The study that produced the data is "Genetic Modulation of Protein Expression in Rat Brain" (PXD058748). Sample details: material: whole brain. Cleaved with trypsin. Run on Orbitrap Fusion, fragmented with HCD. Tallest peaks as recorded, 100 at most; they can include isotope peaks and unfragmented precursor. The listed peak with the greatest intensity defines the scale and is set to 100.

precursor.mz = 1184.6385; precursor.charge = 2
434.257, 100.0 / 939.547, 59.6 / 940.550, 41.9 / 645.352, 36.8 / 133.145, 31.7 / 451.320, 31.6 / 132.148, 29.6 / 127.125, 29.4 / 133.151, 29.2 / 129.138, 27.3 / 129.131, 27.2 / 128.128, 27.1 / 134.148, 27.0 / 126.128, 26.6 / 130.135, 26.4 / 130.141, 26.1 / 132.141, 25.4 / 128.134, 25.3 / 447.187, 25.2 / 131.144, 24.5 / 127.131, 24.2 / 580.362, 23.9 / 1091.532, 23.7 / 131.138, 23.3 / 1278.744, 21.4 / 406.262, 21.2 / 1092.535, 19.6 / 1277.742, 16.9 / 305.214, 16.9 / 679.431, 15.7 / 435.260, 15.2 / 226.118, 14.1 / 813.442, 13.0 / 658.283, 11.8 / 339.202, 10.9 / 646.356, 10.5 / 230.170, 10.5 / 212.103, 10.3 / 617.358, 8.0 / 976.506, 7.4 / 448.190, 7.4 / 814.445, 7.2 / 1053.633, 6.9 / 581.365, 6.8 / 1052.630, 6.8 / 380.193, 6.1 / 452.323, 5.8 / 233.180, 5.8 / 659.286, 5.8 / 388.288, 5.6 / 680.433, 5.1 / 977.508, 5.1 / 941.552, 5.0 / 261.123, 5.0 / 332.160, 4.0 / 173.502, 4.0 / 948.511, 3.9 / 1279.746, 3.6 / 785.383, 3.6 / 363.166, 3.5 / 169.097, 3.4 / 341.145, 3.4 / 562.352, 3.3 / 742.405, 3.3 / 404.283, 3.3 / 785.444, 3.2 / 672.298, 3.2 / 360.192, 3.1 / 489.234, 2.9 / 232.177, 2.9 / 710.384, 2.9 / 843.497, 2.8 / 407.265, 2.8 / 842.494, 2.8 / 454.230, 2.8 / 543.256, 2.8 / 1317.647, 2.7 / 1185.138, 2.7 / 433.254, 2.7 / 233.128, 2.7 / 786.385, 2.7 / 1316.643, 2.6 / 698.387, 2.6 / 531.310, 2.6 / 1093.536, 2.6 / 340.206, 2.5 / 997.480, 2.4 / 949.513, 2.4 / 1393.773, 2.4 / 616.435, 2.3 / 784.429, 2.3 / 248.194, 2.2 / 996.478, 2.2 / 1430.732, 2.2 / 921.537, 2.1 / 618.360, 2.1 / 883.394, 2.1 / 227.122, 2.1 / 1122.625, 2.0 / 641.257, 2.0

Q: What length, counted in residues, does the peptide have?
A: Peptide length = 15 residues.

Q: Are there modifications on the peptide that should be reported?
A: Reportable modification: yes; a TMTpro tag on the N-terminus and a TMTpro tag on K15.

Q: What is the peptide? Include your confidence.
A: (tmtpro)-EPNPAYDPQLPYVEK(tmtpro) 99%

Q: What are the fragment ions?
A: [(126.128, "reporter ion"), (127.125, "reporter ion"), (127.131, "reporter ion"), (128.128, "reporter ion"), (128.134, "reporter ion"), (129.131, "reporter ion"), (129.138, "reporter ion"), (130.135, "reporter ion"), (130.141, "reporter ion"), (131.138, "reporter ion"), (131.144, "reporter ion"), (132.141, "reporter ion"), (132.148, "reporter ion"), (133.145, "reporter ion"), (133.151, "reporter ion"), (134.148, "reporter ion"), (169.097, "internal PA"), (212.103, "internal PN"), (226.118, "internal PQ"), (227.122, "internal PQ isotope"), (233.128, "internal PY-CO"), (261.123, "internal PY"), (305.214, "whole tag"), (332.160, "internal PAY"), (339.202, "internal PQL"), (340.206, "internal PQL isotope"), (341.145, "internal DPQ"), (360.192, "internal PYV"), (380.193, "internal PNPA"), (406.262, "a1+"), (407.265, "a1+ isotope"), (434.257, "b1+"), (435.260, "b1+ isotope"), (447.187, "internal PAYD"), (448.190, "internal PAYD isotope"), (451.320, "y1+"), (452.323, "y1+ isotope"), (454.230, "internal DPQL"), (489.234, "internal PYVE"), (531.310, "b2+"), (543.256, "internal PNPAY"), (562.352, "y2-H2O+"), (580.362, "y2+"), (581.365, "y2+ isotope"), (617.358, "a3+"), (618.360, "a3+ isotope"), (645.352, "b3+"), (646.356, "b3+ isotope"), (658.283, "internal PNPAYD"), (659.286, "internal PNPAYD isotope"), (672.298, "internal PAYDPQ"), (679.431, "y3+"), (680.433, "y3+ isotope"), (698.387, "internal PQLPYV"), (742.405, "b4+"), (785.444, "a5+"), (813.442, "b5+"), (814.445, "b5+ isotope"), (842.494, "y4+"), (843.497, "y4+ isotope"), (921.537, "y5-H2O+"), (939.547, "y5+"), (940.550, "y5+ isotope"), (941.552, "y5+ 2nd isotope"), (948.511, "a6+"), (949.513, "a6+ isotope"), (976.506, "b6+"), (977.508, "b6+ isotope"), (1052.630, "y6+"), (1053.633, "y6+ isotope"), (1091.532, "b7+"), (1092.535, "b7+ isotope"), (1093.536, "b7+ 2nd isotope"), (1277.742, "y8+"), (1278.744, "y8+ isotope"), (1279.746, "y8+ 2nd isotope"), (1316.643, "b9+"), (1317.647, "b9+ isotope")]

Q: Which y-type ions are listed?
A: y1, y2, y3, y4, y5, y6 and y8.

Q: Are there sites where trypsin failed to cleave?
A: No, none.

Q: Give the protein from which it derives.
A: Tight junction protein ZO-1 (Tjp1, A0A0G2K2P5), residues 1034 to 1048.